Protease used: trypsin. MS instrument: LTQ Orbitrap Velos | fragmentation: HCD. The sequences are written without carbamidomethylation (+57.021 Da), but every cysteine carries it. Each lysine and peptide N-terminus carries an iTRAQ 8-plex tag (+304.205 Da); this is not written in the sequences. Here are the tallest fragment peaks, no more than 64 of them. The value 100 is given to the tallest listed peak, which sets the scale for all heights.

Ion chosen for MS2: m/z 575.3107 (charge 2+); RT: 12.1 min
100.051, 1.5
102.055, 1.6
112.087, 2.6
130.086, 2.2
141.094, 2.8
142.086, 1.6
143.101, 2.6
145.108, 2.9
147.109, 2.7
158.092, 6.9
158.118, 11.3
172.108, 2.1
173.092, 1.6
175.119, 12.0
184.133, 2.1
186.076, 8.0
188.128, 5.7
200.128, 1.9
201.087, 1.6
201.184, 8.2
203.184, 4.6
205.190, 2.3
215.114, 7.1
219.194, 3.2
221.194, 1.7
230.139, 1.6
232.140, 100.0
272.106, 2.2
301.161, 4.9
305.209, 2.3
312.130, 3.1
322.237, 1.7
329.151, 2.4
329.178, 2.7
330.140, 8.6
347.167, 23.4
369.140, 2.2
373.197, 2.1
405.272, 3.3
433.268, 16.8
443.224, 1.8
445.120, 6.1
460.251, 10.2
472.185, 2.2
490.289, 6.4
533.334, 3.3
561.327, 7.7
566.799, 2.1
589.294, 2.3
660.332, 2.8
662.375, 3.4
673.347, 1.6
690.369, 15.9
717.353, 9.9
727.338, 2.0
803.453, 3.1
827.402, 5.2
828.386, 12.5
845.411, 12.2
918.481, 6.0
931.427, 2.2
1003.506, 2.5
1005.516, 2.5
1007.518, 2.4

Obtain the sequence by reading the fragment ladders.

The precursor, m/z 575.3107 with charge state 2+, has neutral mass 1148.607 Da.

y series, reading in from the C-terminus, initial value water plus a proton (19.018):
y1 175.119: +156.101 = R
y2 232.140: +57.021 = G
y3 347.167: +115.027 = D
y4 460.251: +113.084 = L/I
y5 589.294: +129.043 = E
y6 660.332: +71.038 = A
y7 717.353: +57.021 = G
Last y ion to MH+: 432.26 = Q with the terminal +304.21

In the b series, reading runs from the N-terminus and begins at a proton (1.007):
b1 433.268: +432.261 = Q with the terminal +304.21
b2 490.289: +57.021 = G
b3 561.327: +71.038 = A
b4 690.369: +129.042 = E
b5 803.453: +113.084 = L/I
b6 918.481: +115.028 = D
Spacing between the final b ion and MH+ minus water: 213.12 = a gap, perhaps G + R, or N + V

Record: peptide QGAEIDGR, matched; mass 1148.609 Da, calculated. The mass differences alone cannot distinguish L from I.

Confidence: near certain
Peak assignments:
| m/z | ion |
|---|---|
| 102.055 | imm E |
| 112.087 | imm R-NH3 |
| 158.092 | y1-NH3 |
| 173.092 | internal-AE-CO |
| 175.119 | y1 |
| 201.087 | internal-AE |
| 215.114 | y2-NH3 |
| 232.140 | y2 |
| 305.209 | cleaved tag |
| 329.151 | y3-H2O |
| 330.140 | y3-NH3 |
| 347.167 | y3 |
| 405.272 | a1 |
| 433.268 | b1 |
| 443.224 | y4-NH3 |
| 460.251 | y4 |
| 490.289 | b2 |
| 533.334 | a3 |
| 561.327 | b3 |
| 566.799 | p-NH3++ |
| 589.294 | y5 |
| 660.332 | y6 |
| 662.375 | a4 |
| 673.347 | b4-NH3 |
| 690.369 | b4 |
| 717.353 | y7 |
| 803.453 | b5 |
| 918.481 | b6 |